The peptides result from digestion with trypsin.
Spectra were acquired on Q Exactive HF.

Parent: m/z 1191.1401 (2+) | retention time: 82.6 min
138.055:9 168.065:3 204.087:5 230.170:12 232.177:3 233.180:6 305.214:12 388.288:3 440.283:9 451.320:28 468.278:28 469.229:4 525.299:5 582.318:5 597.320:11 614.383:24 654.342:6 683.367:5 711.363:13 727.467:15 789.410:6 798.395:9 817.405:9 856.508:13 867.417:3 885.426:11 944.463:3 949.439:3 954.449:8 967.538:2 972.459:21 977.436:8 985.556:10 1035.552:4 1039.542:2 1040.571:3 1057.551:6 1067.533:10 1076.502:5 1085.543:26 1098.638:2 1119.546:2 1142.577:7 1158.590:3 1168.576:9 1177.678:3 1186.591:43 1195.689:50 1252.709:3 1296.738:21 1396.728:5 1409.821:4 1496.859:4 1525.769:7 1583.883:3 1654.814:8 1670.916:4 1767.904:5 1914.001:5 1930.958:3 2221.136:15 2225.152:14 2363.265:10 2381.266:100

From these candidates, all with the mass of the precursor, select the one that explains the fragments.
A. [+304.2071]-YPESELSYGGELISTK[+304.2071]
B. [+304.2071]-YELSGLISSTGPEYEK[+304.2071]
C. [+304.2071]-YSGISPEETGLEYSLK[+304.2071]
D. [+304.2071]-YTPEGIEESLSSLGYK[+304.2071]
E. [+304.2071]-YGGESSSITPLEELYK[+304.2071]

Best fit: E
The matched b and y ions number 4 for A, 6 for B, 4 for C, 6 for D and 27 for E.

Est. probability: 99%
Assigned peaks:
mz,ion
305.214,cleaved tag
440.283,a1+
451.320,y1+
468.278,b1+
469.229,int PLEE
525.299,b2+
582.318,b3+
614.383,y2+
683.367,a4+
711.363,b4+
727.467,y3+
798.395,b5+
856.508,y4+
867.417,b6-H2O+
885.426,b6+
944.463,a7+
954.449,b7-H2O+
967.538,y5-H2O+
972.459,b7+
985.556,y5+
1057.551,a8+
1067.533,b8-H2O+
1085.543,b8+
1098.638,y6+
1158.590,a9+
1168.576,b9-H2O+
1177.678,y7-H2O+
1186.591,b9+
1195.689,y7+
1296.738,y8+
1396.728,b11+
1409.821,y9+
1496.859,y10+
1525.769,b12+
1583.883,y11+
1654.814,b13+
1670.916,y12+
1767.904,b14+
1914.001,y15+
1930.958,b15+
2381.266,prec+